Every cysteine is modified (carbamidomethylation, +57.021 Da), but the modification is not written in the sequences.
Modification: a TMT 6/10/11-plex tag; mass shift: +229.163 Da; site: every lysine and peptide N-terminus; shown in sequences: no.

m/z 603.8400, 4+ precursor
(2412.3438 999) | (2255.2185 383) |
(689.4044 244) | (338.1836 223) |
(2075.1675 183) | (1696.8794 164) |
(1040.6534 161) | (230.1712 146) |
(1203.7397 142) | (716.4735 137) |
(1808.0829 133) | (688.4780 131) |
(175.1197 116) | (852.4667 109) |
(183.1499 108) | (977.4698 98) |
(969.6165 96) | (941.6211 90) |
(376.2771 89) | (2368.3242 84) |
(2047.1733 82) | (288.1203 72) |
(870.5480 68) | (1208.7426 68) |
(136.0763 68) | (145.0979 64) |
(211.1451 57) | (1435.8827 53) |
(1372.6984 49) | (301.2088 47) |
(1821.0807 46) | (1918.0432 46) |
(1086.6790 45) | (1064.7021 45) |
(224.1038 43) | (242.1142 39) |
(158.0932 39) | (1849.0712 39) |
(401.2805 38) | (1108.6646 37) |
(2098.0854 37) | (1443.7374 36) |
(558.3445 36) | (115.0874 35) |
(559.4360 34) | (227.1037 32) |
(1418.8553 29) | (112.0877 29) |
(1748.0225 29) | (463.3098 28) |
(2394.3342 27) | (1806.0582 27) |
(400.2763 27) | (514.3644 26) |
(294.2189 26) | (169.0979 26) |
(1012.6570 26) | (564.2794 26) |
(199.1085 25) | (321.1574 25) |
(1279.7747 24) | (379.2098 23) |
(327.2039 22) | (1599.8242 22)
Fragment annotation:
* 175.1197 = y1
* 338.1836 = y2
* 564.2794 = y4
* 977.4698 = y8
* 1372.6984 = y12
* 1443.7374 = y13
* 1599.8242 = y15
* 1696.8794 = y16
* 294.2189 = b1²⁺
* 716.4735 = b2
* 870.5480 = b4
* 969.6165 = b5
* 1040.6534 = b6
* 1208.7426 = b8
* 1279.7747 = b9
* 1435.8827 = b10
* 1748.0225 = b13
* 1849.0712 = b14
* 2075.1675 = b16
* 158.0932 = y1-NH3
* 321.1574 = y2-NH3
* 1418.8553 = b10-NH3
* 559.4360 = a1
* 688.4780 = a2
* 941.6211 = a5
* 1012.6570 = a6
* 1821.0807 = a14
* 2047.1733 = a16
* 2412.3438 = prec
* 112.0877 = Imm-R-NH3
* 136.0763 = Imm-Y
* 230.1712 = intact tag
Candidate peptides:
- KEPGVAPAARPTNTPEYR - 0.99
Monoisotopic mass: 2411.3327 Da
Mass error: -0.7 ppm
Intensity explained: 60%
Neutral mass: 2411.331 Da
Stretches of unproven order: P7-A8, P11-N13, P15-E16

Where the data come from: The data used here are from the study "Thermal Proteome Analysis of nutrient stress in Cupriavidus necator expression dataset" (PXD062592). Sampled organism(s): Cupriavidus necator H16. The sample was digested using trypsin. For these measurements the instrument was Q Exactive. Processing: isotope clusters collapsed and converted to charge 1; other peaks left as measured.